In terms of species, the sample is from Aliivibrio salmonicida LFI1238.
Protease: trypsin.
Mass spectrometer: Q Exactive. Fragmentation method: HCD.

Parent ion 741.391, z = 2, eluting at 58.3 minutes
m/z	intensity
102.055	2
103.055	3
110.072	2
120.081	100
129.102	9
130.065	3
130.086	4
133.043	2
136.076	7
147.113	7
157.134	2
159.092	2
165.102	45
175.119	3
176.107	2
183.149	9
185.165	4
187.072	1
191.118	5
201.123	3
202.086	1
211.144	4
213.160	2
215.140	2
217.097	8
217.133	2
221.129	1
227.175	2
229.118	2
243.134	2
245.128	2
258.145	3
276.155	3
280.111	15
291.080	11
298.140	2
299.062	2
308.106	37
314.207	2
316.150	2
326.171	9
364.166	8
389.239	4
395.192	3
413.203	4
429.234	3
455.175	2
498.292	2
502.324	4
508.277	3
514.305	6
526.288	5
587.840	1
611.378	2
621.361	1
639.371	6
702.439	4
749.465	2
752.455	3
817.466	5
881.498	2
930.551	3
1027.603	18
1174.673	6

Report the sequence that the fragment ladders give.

The neutral mass is 1480.767 Da for the 2+ precursor at m/z 741.391.

y series, C-terminal residue first, counted from water plus a proton (19.018):
y1 147.113: +128.095 = K
y2 276.155: +129.042 = E
y3 389.239: +113.084 = L/I
y4 502.324: +113.085 = L/I
y6 702.439: +200.115 = possibly L/I + S, or T + V (order not shown)
y7 817.466: +115.027 = D
y8 930.551: +113.085 = L/I
y9 1027.603: +97.052 = P
y10 1174.673: +147.070 = F
Subtract the last y ion from the whole peptide (MH+): 307.10 = possibly C(+57.02) + F (order not shown)

b fragments, read from the N-terminus, starting with one proton (1.007):
b2 308.106: +307.099 = possibly C(+57.02) + F (order not shown)
b3 455.175: +147.069 = F

These steps get as far as [gap 307.099]FPLD[gap 200.115]LLEK, leaving the gaps open. L = Leu or Ile.

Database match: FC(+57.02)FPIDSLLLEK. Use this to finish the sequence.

- FC(+57.02): calculated 307.099, observed 307.099
- SL: calculated 200.116, observed 200.115
Its calculated mass is 1480.764 Da, and the precursor gives 1480.767.

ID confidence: 0.99
Peak labels: 147.113 is y1 +K; 276.155 is y2 +E; 389.239 is y3 +L; 502.324 is y4 +L; 702.439 is y6 +SL; 817.466 is y7 +D; 930.551 is y8 +I; 1027.603 is y9 +P; 514.305 is y9(2+); 1174.673 is y10 +F; 587.840 is y10(2+); 308.106 is b2 +FC(+57.02); 455.175 is b3 +F; 129.102 is y1-H2O; 130.086 is y1-NH3; 258.145 is y2-H2O; 280.111 is a2; 183.149 is internal PI-CO; 201.123 is internal SL; 211.144 is internal PI; 215.140 is internal LE-CO; 217.133 is internal FP-CO; 227.175 is internal LL; 229.118 is internal ID; 243.134 is internal LE; 245.128 is internal FP; 298.140 is internal IDS-H2O; 314.207 is internal SLL; 316.150 is internal IDS; 326.171 is internal PID; 413.203 is internal PIDS; 429.234 is internal IDSL; 526.288 is internal PIDSL; 639.371 is internal PIDSLL; 102.055 is E immonium; 120.081 is F immonium; 133.043 is C(cam) immonium